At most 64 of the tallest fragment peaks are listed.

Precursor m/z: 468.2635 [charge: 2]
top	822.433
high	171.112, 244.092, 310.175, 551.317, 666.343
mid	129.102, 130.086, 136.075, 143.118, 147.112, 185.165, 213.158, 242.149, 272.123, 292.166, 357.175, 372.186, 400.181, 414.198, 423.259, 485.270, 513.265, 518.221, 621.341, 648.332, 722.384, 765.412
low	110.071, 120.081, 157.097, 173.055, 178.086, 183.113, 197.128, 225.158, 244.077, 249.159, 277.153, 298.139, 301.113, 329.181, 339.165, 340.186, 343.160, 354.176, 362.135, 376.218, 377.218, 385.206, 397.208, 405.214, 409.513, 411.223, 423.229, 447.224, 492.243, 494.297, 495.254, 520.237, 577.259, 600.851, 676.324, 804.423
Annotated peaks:
y1 +K	147.112
y2 +Y	310.175
y3 +L	423.259
y4 +A	494.297
y5 +G	551.317
y6 +D	666.343
y7 +V	765.412
y8 +G	822.433
b2 +IG	171.112
b4 +VD	385.206
b6 +GA	513.265
y1-H2O	129.102
y1-NH3	130.086
y2-H2O	292.166
y6-H2O	648.332
y8-H2O	804.423
b6-H2O	495.254
a2	143.118
a6	485.270
internal-GV	157.097
internal-DG	173.055
internal-GAL	242.149
internal-DGA	244.092
internal-LY-CO	249.159
internal-GVD	272.123
internal-LY	277.153
internal-VDGA	343.160
internal-DGAL	357.175
internal-GALY	405.214
imm. Y	136.075
Ranked matches:
  IGVDGALYK (almost certain, 99%)
Elemental formula: C43H70N10O13
Precursor error: +0.1 ppm
Intensity explained: 80%
Protein: 3-isopropylmalate dehydratase large subunit (leuC, B9L6Y8)
Position in protein: 185-193
Precursor neutral mass: 934.512 Da
Residues the ladder does not order: none

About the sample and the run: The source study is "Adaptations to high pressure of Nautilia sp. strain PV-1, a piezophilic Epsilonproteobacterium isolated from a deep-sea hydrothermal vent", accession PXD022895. The sample under study is from Nautilia sp. PV-1. Conditions of this sample: strain: PV-1; material: cells; genome: NZ_CP026530. Proteolysis was carried out with trypsin. Data were collected on Q Exactive HF.